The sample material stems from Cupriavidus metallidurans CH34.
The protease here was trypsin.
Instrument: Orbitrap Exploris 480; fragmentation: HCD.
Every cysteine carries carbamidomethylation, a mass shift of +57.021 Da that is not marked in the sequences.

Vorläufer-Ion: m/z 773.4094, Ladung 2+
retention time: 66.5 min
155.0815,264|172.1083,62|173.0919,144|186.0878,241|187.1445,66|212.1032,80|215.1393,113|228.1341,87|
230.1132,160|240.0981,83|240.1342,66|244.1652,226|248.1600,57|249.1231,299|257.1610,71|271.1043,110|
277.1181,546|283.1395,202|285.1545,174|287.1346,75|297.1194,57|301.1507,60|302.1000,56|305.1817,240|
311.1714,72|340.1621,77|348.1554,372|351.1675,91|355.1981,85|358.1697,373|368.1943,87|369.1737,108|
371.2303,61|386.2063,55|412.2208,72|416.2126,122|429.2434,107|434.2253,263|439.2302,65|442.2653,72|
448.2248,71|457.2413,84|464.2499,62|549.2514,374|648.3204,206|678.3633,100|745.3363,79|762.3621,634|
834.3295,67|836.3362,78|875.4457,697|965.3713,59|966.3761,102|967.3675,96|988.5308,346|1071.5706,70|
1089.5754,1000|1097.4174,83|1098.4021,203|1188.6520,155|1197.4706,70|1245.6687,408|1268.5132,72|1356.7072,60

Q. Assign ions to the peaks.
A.
248.1600,y2
305.1817,y3
434.2253,y4
549.2514,y5
648.3204,y6
762.3621,y7
875.4457,y8
988.5308,y9
1089.5754,y10
1188.6520,y11
1245.6687,y12
173.0919,b2
301.1507,b3
358.1697,b4
457.2413,b5
416.2126,y4-18
745.3363,y7-17
1071.5706,y10-18
1356.7072,y13-17
678.3633,y13-18^2+
155.0815,b2-18
283.1395,b3-18
340.1621,b4-18
439.2302,b5-18
429.2434,a5
186.0878,int(QG)
187.1445,int(TL-28)
212.1032,int(TQ-18)
215.1393,int(TL)
228.1341,int(IN)
230.1132,int(TQ)
285.1545,int(QGV)
287.1346,int(TQG)
302.1000,int(DEG)
371.2303,int(GVTL)
386.2063,int(TQGV)
442.2653,int(TLIN)

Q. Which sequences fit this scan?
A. ATQGVTLINVDEGTK
Confidence: 99%

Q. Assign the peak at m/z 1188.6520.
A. The ion observed at m/z 1188.6520 is y11. It represents the last 11 residues (VTLINVDEGTK), charge 1+.